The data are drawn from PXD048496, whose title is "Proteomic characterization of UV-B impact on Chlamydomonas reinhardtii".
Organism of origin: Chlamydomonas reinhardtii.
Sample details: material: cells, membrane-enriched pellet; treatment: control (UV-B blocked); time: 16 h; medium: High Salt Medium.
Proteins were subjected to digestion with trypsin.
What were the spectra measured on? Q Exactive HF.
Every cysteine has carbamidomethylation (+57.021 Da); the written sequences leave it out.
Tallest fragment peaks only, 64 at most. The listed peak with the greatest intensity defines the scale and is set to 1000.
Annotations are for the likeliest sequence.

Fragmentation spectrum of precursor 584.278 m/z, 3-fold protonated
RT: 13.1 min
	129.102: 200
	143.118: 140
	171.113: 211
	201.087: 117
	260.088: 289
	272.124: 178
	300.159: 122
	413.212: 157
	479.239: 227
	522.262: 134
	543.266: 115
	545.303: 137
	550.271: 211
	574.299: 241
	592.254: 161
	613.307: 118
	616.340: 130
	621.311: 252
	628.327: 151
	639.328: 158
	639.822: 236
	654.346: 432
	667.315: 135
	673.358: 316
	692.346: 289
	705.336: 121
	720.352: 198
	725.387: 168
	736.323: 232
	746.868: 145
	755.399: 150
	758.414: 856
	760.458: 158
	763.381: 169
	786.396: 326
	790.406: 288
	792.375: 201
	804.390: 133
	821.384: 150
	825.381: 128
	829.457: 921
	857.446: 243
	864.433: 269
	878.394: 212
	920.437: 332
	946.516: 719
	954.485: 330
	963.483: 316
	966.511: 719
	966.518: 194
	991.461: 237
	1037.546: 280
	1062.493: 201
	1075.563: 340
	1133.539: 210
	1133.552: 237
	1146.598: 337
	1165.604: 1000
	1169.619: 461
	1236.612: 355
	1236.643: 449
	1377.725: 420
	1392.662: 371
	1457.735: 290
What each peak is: 760.458 [y6+], 946.516 [y8+], 1075.563 [y9+], 1146.598 [y10+], 639.328 [y11++], 1392.662 [y12+], 260.088 [b3+], 129.102 [y1-H2O+]
Top candidate: SGDVDMAEADVKKEEK
Est. probability: 0.90
Modified residues: none
Calculated monoisotopic mass: 1749.8091 Da
Bond coverage: 7 of 15
Organism: Chlamydomonas reinhardtii
Precursor neutral mass: 1749.812 Da
Likely interfering peptide: VAEAAAAGAAHAAAAGGNAVK/3 at m/z 583.64, with 171.113 [b2+], 545.303 [y6+], 616.340 [y7+], 758.414 [y9+], 829.457 [y10+], 966.511 [y11+], 1037.546 [y12+], 1165.604 [y14+], 1236.643 [y15+]